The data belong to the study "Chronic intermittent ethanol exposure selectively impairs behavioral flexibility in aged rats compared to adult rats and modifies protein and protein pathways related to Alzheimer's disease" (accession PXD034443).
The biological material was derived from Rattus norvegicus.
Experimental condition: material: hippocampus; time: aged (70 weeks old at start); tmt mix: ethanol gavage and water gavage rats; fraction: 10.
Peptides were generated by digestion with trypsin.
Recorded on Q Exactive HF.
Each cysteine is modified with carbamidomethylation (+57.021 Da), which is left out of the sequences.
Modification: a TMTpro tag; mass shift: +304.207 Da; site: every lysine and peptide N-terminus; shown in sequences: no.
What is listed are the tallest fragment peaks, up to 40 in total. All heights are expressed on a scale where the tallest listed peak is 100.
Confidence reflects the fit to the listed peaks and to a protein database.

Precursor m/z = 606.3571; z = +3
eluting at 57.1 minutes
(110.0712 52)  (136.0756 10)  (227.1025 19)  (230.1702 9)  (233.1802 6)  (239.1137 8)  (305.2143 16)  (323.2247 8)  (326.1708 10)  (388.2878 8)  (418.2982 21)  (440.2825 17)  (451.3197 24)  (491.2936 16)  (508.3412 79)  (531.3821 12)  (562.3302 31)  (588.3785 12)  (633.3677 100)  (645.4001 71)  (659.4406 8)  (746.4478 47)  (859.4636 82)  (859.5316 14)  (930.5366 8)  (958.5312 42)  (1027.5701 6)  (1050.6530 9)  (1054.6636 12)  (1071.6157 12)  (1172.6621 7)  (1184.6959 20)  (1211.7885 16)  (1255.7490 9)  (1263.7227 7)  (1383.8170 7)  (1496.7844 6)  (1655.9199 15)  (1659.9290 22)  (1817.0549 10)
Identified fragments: 451.3197 is y1, 508.3412 is y2, 645.4001 is y3, 746.4478 is y4, 859.5316 is y5, 1184.6959 is y8, 491.2936 is b1, 562.3302 is b2, 633.3677 is b3, 859.4636 is b5, 958.5312 is b6, 1071.6157 is b7, 1172.6621 is b8, 930.5366 is a6, 1817.0549 is parent, 227.1025 is internal PE, 239.1137 is internal TH, 326.1708 is internal PEV, 110.0712 is imm H, 305.2143 is whole tag
Interpretation: WAAPEVITHGK, 0.99
Modifications: only the fixed ones
Formula: C72[13C]14H135N17[15N]4O21
Backbone bonds with an ion: 9 of 10
Protein match: Ephrin type-B receptor 6 (Ephb6, P0C0K7)
Position in protein: 819-829
Protein's organism: Rattus norvegicus
Precursor neutral mass: 1816.049 Da
Order not fixed by the main ion series: P4-E5